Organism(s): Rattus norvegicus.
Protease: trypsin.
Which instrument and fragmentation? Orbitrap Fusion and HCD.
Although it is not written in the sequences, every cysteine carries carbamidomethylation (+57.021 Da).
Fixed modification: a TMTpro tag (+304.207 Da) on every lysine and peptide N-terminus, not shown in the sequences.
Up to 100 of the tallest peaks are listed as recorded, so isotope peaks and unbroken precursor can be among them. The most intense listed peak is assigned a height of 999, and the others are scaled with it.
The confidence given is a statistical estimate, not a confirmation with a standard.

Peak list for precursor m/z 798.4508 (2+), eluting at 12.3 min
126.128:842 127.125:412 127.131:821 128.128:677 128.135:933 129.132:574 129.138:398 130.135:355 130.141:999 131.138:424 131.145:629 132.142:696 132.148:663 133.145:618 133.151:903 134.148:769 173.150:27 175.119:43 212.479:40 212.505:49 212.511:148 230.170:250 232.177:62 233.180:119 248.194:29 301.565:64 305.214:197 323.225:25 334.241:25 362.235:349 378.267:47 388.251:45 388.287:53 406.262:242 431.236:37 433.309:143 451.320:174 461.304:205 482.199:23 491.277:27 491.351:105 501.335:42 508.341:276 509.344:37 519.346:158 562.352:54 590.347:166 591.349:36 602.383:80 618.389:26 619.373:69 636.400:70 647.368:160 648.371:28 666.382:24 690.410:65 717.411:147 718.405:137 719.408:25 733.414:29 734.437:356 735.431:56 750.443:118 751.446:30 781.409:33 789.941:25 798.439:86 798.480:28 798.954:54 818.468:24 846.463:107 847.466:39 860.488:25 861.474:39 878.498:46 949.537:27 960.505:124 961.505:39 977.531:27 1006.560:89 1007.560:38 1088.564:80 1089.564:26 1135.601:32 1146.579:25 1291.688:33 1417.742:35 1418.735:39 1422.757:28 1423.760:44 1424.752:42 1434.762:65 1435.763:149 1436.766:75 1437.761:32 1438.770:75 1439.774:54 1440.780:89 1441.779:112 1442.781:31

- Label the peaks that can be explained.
  451.320 (y1+), 508.341 (y2+), 636.400 (y3+), 750.443 (y4+), 878.498 (y5+), 949.537 (y6+), 1006.560 (y7+), 1135.601 (y8+), 362.235 (b1+), 461.304 (b2+), 590.347 (b3+), 647.368 (b4+), 718.405 (b5+), 846.463 (b6+), 960.505 (b7+), 1088.564 (b8+), 618.389 (y3-H2O+), 619.373 (y3-NH3+), 733.414 (y4-NH3+), 861.474 (y5-NH3+), 431.236 (y5-NH3++), 334.241 (a1+), 433.309 (a2+), 562.352 (a3+), 690.410 (a5+), 818.468 (a6+), 789.941 (parent-NH3++), 305.214 (tag ion), 126.128 (tag reporter), 127.125 (tag reporter), 127.131 (tag reporter), 128.128 (tag reporter), 128.135 (tag reporter), 129.132 (tag reporter), 129.138 (tag reporter), 130.135 (tag reporter), 130.141 (tag reporter), 131.138 (tag reporter), 131.145 (tag reporter), 132.142 (tag reporter), 132.148 (tag reporter), 133.145 (tag reporter), 133.151 (tag reporter), 134.148 (tag reporter), 509.344 (y2+ 13C), 591.349 (b3+ 13C), 648.371 (b4+ 13C), 719.408 (b5+ 13C), 751.446 (y4+ 13C), 847.466 (b6+ 13C), 961.505 (b7+ 13C), 1007.560 (y7+ 13C), 1089.564 (b8+ 13C)

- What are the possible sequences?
  GVEGAQNQGK
Est. probability: 99%